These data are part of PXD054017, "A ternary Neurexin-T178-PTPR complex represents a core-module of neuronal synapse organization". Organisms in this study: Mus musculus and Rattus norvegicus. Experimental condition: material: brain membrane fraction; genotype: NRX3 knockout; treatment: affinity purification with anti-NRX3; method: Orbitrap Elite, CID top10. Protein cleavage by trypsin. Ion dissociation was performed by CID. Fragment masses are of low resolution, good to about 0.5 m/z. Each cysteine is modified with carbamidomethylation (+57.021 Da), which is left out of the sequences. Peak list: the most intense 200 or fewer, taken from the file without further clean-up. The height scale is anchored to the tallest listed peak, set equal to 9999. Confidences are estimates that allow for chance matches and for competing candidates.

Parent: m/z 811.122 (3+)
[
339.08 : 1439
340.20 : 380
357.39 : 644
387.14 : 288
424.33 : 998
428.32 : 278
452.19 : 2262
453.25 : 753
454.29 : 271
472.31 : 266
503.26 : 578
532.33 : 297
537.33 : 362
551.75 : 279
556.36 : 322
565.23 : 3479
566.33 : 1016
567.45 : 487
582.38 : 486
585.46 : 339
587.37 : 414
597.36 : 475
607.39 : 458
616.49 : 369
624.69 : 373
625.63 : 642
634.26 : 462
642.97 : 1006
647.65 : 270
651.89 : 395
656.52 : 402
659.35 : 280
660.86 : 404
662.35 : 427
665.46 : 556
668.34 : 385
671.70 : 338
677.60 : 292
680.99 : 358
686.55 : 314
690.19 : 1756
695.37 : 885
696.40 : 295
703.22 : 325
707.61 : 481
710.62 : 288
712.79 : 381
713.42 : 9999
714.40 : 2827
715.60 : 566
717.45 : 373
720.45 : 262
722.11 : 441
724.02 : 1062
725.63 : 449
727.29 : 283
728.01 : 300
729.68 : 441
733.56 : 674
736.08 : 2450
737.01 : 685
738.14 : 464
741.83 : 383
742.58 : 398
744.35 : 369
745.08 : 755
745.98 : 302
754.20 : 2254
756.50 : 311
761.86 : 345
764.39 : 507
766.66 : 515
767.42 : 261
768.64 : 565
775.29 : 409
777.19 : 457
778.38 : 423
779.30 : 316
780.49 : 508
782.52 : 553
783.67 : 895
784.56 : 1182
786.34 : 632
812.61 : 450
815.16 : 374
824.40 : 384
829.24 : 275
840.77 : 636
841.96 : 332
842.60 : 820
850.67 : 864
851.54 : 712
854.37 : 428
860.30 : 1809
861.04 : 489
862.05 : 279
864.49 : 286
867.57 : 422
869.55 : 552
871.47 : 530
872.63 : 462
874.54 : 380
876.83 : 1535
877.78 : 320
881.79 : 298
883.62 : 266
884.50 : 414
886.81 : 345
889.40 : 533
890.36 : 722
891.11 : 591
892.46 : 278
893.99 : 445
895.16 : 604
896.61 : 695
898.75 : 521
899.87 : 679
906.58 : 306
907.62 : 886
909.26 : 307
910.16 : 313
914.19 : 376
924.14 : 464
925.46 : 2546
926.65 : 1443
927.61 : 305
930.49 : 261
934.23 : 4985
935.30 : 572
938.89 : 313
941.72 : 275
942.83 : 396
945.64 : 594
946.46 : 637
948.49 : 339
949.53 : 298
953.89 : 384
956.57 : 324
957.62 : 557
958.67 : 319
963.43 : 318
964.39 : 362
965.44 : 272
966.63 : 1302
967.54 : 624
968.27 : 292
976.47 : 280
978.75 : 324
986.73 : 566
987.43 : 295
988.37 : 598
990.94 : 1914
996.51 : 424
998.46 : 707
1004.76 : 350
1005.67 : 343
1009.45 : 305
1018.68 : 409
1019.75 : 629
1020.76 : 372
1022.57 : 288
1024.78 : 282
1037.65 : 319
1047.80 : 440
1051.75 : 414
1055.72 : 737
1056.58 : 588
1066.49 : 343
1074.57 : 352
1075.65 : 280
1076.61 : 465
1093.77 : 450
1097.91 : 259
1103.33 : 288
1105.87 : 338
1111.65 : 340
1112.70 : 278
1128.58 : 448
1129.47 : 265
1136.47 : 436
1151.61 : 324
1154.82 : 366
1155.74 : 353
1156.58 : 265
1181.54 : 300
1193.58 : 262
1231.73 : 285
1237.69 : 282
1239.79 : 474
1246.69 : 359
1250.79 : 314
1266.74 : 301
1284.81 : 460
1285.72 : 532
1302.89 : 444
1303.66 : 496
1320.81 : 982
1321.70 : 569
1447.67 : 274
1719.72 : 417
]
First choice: (-17.03)-QLNLLSTATPAVGAWLVPIDQLK
Estimated probability: 0.90
Other candidates: nothing close
Mods: cyclisation to pyroglutamate on the N-terminus
Bond coverage: 7 of 22
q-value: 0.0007
Protein: Bridge-like lipid transfer protein family member 1 (Bltp1, A2AAE1)
Location: 2026-2048
Order not shown by the fragments: Q1-N3, S6-A8, T9-A14, W15-V17, P18-I19, D20-K23
Peak annotations: b3 at 339.08; b4 at 452.19; b4 isotope at 453.25; y4 at 503.26; b5 at 565.23; b5 isotope at 566.33; y6-H2O at 695.37; y6-H2O isotope at 696.40; y6 at 713.42; y6 isotope at 714.40; y14²⁺ or b15²⁺ at 754.20; b8 at 824.40; b17²⁺ at 860.30; b9 or y8 at 925.46; y18²⁺ at 934.23; y19²⁺ at 990.94; y9 at 1111.65; y9 isotope at 1112.70; b14 or y12-H2O at 1320.81